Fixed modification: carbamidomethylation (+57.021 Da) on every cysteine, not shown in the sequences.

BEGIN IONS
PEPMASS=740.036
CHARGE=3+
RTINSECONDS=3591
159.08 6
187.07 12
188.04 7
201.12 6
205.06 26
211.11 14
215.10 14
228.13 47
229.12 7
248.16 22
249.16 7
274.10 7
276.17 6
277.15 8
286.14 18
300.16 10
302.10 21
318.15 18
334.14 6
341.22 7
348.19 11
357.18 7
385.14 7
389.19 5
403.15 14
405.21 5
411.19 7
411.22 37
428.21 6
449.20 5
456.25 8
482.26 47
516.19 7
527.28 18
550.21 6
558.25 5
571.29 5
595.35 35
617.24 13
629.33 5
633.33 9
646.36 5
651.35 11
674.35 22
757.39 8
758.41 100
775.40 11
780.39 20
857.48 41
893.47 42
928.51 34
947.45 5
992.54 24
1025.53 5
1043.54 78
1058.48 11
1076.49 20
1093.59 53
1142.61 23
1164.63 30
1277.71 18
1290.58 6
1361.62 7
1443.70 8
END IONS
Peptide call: VQLDAFTN[Deamidated]GEVDAVYLAYTK - 0.60 or VQLDAFTN[Deamidated]GEVDAVYIAYTK - 0.35
I/L variants: identical fragment masses.
Precursor neutral mass: 2217.086 Da
Matched peaks under the best match:
159.08 → internal DA-CO
187.07 → internal DA
201.12 → internal LD-CO
211.11 → b2-NH3
215.10 → internal VD
228.13 → b2
229.12 → internal LD
248.16 → y2
249.16 → internal YL-CO
274.10 → internal TN[Deamidated]G
277.15 → internal YL
286.14 → internal GEV
300.16 → internal LDA
302.10 → internal N[Deamidated]GE
334.14 → internal DAF
341.22 → b3
348.19 → internal YLA
357.18 → internal QLD
403.15 → internal TN[Deamidated]GE
411.22 → y3
428.21 → internal QLDA
449.20 → internal DAVY
456.25 → b4
482.26 → y4
527.28 → b5
595.35 → y5
646.36 → a6
674.35 → b6
757.39 → b7-H2O
758.41 → y6
775.40 → b7
857.48 → y7
928.51 → y8
947.45 → b9
1025.53 → y9-H2O
1043.54 → y9
1058.48 → b10-H2O
1076.49 → b10
1142.61 → y10
1290.58 → b12
1361.62 → b13
1443.70 → y13

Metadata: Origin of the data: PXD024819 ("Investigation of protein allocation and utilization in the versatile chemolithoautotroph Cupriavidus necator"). Derived from Cupriavidus necator H16. The sample: strain: H16 (DSM 428); genome: GCA_000009285.2; material: whole cells; setting: chemostat steady state; medium: minimal medium, ammonium limitation (fructose carbon source); dilution rate: 0.25 per hour. The proteins underwent trypsin digestion. Fragmentation: HCD; instrument: Q Exactive HF.